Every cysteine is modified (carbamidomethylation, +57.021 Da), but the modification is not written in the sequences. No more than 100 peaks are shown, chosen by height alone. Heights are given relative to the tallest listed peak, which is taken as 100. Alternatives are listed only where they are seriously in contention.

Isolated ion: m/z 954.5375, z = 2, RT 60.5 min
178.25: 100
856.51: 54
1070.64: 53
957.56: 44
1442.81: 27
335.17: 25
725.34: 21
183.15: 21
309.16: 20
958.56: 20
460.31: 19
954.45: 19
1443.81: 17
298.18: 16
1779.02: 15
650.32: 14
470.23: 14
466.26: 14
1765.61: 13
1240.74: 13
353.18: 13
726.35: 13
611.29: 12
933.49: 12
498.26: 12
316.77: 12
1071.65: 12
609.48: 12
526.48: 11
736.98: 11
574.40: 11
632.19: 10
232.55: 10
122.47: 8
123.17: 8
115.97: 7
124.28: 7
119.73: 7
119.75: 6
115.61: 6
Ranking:
* [+26.0157]-AGTPLSDGIITPADILSIK (40%)
* none of these (60%)
Assigned peaks:
y_8	856.51
y_10	1070.64
y_9	957.56
y_14	1442.81
b_4-18	335.17
b_8	725.34
y_9 iso1	958.56
y_4	460.31
y_14 iso1	1443.81
int. PLS	298.18
b_7-18	650.32
int. PLSDG	470.23
b_5	466.26
y_12	1240.74
b_4	353.18
b_8 iso1	726.35
y_10 iso1	1071.65

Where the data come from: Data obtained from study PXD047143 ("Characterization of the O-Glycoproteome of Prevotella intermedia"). The sample is from Prevotella intermedia ATCC 25611 = DSM 20706. Sample conditions: strain: ATCC 25611. Proteolysis was carried out with trypsin. Instrument = Orbitrap Fusion Lumos.